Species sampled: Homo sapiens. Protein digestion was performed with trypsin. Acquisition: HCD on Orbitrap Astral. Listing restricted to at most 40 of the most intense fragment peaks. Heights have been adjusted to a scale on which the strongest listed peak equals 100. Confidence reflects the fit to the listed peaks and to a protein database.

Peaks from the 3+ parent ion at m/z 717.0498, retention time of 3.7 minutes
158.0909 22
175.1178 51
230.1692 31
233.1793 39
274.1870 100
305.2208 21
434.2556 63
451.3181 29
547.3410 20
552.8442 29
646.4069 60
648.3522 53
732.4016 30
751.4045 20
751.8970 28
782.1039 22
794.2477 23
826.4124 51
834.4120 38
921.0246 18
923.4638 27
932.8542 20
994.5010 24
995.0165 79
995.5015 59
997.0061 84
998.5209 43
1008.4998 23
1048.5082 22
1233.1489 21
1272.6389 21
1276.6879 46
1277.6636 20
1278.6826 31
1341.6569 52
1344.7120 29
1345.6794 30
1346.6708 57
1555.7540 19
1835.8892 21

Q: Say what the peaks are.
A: y2 = 274.1870, b1 = 434.2556, b3 = 648.3522, y6 = 826.4124, y1 = 175.1178, b5 = 834.4120, y1-NH3 = 158.0909, y10²⁺ = 751.4045

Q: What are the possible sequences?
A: [+304.2071]-EVDGEGK[+304.2071]PYYEVR
Probability correct: 0.99